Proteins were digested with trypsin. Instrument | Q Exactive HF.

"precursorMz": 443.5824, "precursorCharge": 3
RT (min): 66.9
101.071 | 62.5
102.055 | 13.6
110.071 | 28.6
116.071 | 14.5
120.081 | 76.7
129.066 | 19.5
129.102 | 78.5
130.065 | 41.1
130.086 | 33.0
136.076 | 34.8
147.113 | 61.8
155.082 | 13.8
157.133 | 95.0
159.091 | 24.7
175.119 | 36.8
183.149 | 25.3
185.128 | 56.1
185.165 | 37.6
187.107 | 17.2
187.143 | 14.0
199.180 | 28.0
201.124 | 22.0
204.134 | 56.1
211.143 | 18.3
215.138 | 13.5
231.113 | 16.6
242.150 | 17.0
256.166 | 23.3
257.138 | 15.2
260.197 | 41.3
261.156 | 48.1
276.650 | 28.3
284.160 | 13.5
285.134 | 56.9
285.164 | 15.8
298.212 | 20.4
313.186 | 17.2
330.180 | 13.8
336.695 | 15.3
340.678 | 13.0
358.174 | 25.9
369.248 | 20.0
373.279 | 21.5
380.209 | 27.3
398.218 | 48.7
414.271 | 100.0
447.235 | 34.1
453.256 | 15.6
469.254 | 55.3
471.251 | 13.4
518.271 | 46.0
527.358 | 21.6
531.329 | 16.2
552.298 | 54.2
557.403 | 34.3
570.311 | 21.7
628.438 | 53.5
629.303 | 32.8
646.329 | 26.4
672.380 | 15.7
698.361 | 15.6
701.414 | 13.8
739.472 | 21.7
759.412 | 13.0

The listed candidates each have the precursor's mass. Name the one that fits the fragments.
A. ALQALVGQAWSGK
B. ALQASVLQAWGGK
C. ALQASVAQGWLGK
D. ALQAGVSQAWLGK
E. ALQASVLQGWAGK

B fits best.

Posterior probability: 0.99
Fragment annotation: {"Imm-Q": 101.07, "y1-H2O": 129.10, "y1-NH3": 130.09, "y1": 147.11, "a2": 157.13, "Imm-W": 159.09, "b2": 185.13, "y2-NH3": 187.11, "y2": 204.13, "y3": 261.16, "b3": 313.19, "y7(2+)": 380.21, "y4": 447.24, "b5": 471.25, "y5": 518.27, "y6-NH3": 629.30, "y6": 646.33, "y7": 759.41}
Likely co-fragmented peptide: HFIATQAIALLK/3 at m/z 442.60, with y2 260.20, b2 285.13, y3 373.28, b3 398.22, b4 469.25, y5 557.40, y6 628.44, b6 698.36